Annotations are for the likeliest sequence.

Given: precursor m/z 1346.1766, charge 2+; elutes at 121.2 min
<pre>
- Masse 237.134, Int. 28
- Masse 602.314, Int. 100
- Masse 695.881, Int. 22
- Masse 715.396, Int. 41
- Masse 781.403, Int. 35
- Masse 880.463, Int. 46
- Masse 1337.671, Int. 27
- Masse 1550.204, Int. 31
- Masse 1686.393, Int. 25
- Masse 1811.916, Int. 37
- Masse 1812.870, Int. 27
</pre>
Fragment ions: 602.31 [y6]; 715.40 [y7 +L]; 237.13 [b2 +HV]; 781.40 [b7]; 880.46 [b8 +V]; 1337.67 [parent-NH3++]
Sequences that fit:
1) HVASC[Carbamidomethyl]LLVSDTSTELSYILPSEAAK - toss-up, 60%
Neutral mass: 2690.339 Da

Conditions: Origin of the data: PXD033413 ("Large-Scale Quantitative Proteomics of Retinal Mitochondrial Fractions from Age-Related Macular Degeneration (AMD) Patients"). Species: Homo sapiens. Experimental condition: material: retinal pigment epithelium, organelle-enriched fraction; clinical group: early AMD (Minnesota Grading System stage 2). Proteins were digested with trypsin. Acquired on Orbitrap Fusion Lumos.